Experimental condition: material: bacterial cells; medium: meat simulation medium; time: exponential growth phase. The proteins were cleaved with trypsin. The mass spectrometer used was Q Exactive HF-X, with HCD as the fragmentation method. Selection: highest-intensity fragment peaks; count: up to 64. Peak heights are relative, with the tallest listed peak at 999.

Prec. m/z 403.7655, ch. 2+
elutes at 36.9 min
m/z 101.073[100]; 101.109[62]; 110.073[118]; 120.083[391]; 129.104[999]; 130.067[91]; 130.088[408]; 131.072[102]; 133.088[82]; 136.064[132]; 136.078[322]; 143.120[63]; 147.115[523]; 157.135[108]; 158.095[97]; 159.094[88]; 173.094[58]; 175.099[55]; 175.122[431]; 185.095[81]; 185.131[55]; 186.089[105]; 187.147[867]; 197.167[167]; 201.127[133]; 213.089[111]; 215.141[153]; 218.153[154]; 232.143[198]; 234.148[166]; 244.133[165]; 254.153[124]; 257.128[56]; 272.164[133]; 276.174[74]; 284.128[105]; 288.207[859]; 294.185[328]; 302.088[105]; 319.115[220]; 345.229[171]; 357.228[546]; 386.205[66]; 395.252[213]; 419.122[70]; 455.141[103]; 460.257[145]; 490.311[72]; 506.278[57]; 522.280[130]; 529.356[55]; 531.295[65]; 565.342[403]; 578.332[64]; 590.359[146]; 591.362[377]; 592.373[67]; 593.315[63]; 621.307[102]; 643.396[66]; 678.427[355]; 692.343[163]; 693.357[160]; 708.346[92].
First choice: KIGTLFK 0.85
Mods: none; Chemical formula: C39H67N9O9; Monoisotopic mass: 805.5062 Da; Precursor error: +12.7 ppm; Share of listed intensity explained: 22%; Organism: Leuconostoc gelidum; Observed mass: 805.516 Da; Residues the ladder does not order: G3-L5
Fragment matches:
- a1, 101.11
- Imm-F, 120.08
- y1-NH3, 130.09
- y1, 147.12
- y2, 294.19
- precursor-NH3^2, 395.25
- y4-H2O, 490.31
- y5, 565.34
- y6, 678.43